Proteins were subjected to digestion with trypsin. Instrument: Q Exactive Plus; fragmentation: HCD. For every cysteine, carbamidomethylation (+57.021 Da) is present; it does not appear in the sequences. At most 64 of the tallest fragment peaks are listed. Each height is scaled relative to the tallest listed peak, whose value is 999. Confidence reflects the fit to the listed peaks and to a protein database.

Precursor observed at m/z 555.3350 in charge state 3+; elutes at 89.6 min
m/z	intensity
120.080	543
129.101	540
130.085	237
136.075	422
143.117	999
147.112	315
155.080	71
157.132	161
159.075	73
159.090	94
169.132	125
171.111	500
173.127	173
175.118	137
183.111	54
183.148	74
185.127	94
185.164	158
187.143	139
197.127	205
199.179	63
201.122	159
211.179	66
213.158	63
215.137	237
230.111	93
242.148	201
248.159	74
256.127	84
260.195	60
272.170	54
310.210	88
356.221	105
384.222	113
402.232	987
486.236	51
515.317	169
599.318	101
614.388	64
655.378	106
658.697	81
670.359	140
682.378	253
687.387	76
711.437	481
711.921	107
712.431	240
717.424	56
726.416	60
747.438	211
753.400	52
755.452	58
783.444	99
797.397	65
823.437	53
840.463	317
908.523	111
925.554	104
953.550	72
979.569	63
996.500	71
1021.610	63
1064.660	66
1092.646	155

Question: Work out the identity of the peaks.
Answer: 147.112 y1, 248.159 y2, 402.232 y4, 515.317 y5, 614.388 y6, 711.437 y7, 356.221 y7(2+), 655.378 y12(2+), 711.921 y13(2+), 747.438 y14(2+), 171.111 b2, 242.148 b3, 726.416 b7, 840.463 b8, 953.550 b9, 129.101 y1-H2O, 130.085 y1-NH3, 384.222 y4-H2O, 823.437 b8-NH3, 143.117 a2, 925.554 a9, 155.080 internal PG, 157.132 internal LA-CO, 159.075 internal GT, 169.132 internal PV-CO, 173.127 internal LS-CO, 183.111 internal LS-H2O, 185.127 internal LA, 185.164 internal VL-CO, 197.127 internal PV, 201.122 internal LS, 213.158 internal VL, 256.127 internal PGT, 310.210 internal LPV, 486.236 internal SRQN

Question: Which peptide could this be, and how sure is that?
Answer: GLALSRQNLPVLPGTK - 0.99

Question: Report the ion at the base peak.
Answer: The peak at m/z 143.117 is a2: the first 2 residues (GL), charge 1+, minus CO.

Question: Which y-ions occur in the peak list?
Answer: y1, y2, y4, y5, y6, y7, y12, y13 and y14.